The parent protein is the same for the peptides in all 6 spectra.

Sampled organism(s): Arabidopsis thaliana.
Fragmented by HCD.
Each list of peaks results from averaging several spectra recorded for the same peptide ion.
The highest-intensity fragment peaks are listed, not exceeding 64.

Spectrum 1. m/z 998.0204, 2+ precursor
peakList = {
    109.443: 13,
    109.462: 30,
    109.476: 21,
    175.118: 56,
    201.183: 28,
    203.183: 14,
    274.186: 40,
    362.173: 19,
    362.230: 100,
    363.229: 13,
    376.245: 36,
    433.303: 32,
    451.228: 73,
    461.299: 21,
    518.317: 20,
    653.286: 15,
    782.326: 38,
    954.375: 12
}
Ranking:
  (itraq8)-GVGPISLIGDESDFER	near certain
Labelled peaks: 175.118 [y1]; 362.230 [b1]; 363.229 [b1 isotope]; 433.303 [a2]; 451.228 [y3]; 461.299 [b2]; 518.317 [b3]; 653.286 [y5]; 782.326 [y6]; 954.375 [y8]

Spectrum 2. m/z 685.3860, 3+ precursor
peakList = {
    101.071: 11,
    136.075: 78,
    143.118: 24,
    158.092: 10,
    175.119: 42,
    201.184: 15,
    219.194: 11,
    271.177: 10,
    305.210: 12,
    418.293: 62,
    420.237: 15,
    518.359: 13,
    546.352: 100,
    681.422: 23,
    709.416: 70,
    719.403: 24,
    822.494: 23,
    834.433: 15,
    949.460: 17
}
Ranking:
  (itraq8)-LQYLLGIDDSTATALR	near certain
Labelled peaks: 101.071 [imm. Q]; 136.075 [imm. Y]; 158.092 [y1-NH3]; 175.119 [y1]; 271.177 [y2-NH3]; 305.210 [tag ion]; 418.293 [b1]; 518.359 [a2]; 546.352 [b2]; 681.422 [a3]; 709.416 [b3]; 719.403 [y7]; 822.494 [b4]; 834.433 [y8]; 949.460 [y9]

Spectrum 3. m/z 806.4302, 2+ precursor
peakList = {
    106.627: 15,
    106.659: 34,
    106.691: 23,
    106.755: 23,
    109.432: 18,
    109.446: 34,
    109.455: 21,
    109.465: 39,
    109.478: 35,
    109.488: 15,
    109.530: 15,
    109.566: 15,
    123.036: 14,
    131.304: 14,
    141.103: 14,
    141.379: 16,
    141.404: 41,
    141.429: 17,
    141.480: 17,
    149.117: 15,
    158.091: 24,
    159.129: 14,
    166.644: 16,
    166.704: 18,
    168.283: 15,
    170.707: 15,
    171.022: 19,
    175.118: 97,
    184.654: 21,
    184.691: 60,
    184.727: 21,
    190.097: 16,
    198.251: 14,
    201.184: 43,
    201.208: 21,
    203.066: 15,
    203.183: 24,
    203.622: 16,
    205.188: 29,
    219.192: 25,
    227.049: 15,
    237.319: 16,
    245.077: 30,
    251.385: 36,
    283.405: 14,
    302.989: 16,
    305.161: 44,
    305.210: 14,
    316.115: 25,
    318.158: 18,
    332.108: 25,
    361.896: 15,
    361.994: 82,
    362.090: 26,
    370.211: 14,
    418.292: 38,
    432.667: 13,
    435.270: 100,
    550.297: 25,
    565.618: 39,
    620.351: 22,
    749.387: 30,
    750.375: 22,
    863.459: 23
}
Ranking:
  (itraq8)-LSDELAEDLFR	near certain
Labelled peaks: 158.091 [y1-NH3]; 175.118 [y1]; 305.161 [y2-NH3]; 305.210 [tag ion]; 316.115 [int AED]; 332.108 [int SDE]; 418.292 [b1]; 435.270 [y3]; 550.297 [y4]; 620.351 [b3]; 749.387 [b4]; 750.375 [y6]; 863.459 [y7]

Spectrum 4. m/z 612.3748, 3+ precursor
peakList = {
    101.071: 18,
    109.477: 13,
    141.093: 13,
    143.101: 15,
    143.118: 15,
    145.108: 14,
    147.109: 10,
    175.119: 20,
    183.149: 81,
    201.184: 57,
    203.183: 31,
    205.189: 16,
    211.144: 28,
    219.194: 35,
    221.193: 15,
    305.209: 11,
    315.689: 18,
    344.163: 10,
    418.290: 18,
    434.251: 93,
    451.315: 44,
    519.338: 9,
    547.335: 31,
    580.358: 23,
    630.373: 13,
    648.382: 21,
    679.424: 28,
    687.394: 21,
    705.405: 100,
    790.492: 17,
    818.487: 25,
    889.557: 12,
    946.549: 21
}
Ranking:
  (itraq8)-ELTGLQPIVEK(itraq8)	near certain
Labelled peaks: 101.071 [imm. Q]; 183.149 [int PI-CO]; 211.144 [int PI]; 305.209 [tag ion]; 434.251 [b1]; 451.315 [y1]; 519.338 [a2]; 547.335 [b2]; 580.358 [y2]; 630.373 [b3-H2O]; 648.382 [b3]; 679.424 [y3]; 687.394 [b4-H2O]; 705.405 [b4]; 790.492 [a5]; 818.487 [b5]; 889.557 [y5]; 946.549 [b6]

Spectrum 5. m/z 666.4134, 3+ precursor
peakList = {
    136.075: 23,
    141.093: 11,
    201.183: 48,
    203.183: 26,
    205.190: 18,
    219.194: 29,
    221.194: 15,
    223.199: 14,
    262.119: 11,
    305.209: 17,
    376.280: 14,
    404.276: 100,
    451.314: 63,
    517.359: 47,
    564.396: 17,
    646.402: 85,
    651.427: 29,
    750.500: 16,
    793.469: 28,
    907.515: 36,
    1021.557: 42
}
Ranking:
  (itraq8)-VLEFNNLLVSLK(itraq8)	near certain
Labelled peaks: 262.119 [int FN]; 305.209 [tag ion]; 376.280 [a1]; 404.276 [b1]; 451.314 [y1]; 517.359 [b2]; 564.396 [y2]; 646.402 [b3]; 651.427 [y3]; 750.500 [y4]; 793.469 [b4]; 907.515 [b5]; 1021.557 [b6]

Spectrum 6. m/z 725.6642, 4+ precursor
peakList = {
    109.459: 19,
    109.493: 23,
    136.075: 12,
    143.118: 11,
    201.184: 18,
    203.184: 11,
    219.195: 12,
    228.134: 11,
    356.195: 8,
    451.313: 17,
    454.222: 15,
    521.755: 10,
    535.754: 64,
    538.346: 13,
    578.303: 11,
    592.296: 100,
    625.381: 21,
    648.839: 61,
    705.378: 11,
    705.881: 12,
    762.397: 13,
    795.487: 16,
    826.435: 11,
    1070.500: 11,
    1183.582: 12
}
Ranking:
  (itraq8)-RDDSEYLLLNQLGGILGLSSK(itraq8)	near certain
Labelled peaks: 136.075 [imm. Y]; 228.134 [int LN]; 356.195 [int LNQ]; 451.313 [y1]; 454.222 [b5++]; 535.754 [b6++]; 538.346 [y2]; 592.296 [b7++]; 625.381 [y3]; 648.839 [b8++]; 705.378 [b9++]; 705.881 [b9++ isotope]; 762.397 [b10++]; 795.487 [y5]; 826.435 [b11++]; 1070.500 [b6]; 1183.582 [b7]

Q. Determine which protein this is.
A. Protein TIC110, chloroplastic (TIC110, Q8LPR9).

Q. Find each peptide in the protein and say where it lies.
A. ELTGLQPIVEK (76-86), LSDELAEDLFR (333-343), VLEFNNLLVSLK (381-392), GVGPISLIGDESDFER (403-418), RDDSEYLLLNQLGGILGLSSK (746-766), LQYLLGIDDSTATALR (983-998).

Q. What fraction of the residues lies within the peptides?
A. Residue count: 87 covered of 1016 total (9%).